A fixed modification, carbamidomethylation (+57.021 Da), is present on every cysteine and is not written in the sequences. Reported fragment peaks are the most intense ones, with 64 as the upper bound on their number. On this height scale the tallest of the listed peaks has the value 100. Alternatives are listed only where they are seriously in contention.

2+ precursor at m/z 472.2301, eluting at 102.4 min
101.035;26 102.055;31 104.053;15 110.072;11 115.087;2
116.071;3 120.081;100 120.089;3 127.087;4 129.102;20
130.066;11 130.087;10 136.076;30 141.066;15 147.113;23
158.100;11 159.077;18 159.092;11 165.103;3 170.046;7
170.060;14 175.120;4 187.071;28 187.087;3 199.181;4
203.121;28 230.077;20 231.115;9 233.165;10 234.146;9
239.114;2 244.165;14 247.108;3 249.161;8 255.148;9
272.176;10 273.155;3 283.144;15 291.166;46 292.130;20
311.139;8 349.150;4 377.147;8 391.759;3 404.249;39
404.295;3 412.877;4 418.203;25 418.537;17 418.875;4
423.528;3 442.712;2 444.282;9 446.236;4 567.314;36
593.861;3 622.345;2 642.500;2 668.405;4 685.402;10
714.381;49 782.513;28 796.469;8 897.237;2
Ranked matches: {"[Carbamyl]-GEFYIGSK": "85%"}
Mods: carbamylation on the N-terminus; Calculated monoisotopic mass: 942.4447 Da; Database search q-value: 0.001; Measured neutral mass: 942.446 Da; Order taken from the database: none
Peaks accounted for: 101.035 is b1; 102.055 is immonium E; 120.081 is immonium F; 129.102 is y1-H2O; 130.087 is y1-NH3; 136.076 is immonium Y; 147.113 is y1; 230.077 is b2; 234.146 is y2; 273.155 is y3-H2O; 283.144 is int FY-CO; 291.166 is y3; 311.139 is int FY; 349.150 is a3; 377.147 is b3; 404.249 is y4; 567.314 is y5; 714.381 is y6

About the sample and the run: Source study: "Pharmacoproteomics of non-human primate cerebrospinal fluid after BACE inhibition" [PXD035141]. The sample was taken from Macaca mulatta. Pharmacoproteomics of rhesus macaque cerebrospinal fluid after a single oral dose of the BACE inhibitor MBI-4 or vehicle, to find in vivo BACE1 substrates. CSF was sampled before dosing and at 12 and 24 h after dosing, with three animals per dose level. Recorded for this sample: material: cerebrospinal fluid. Protease used: trypsin. Which instrument and fragmentation? Q Exactive and HCD.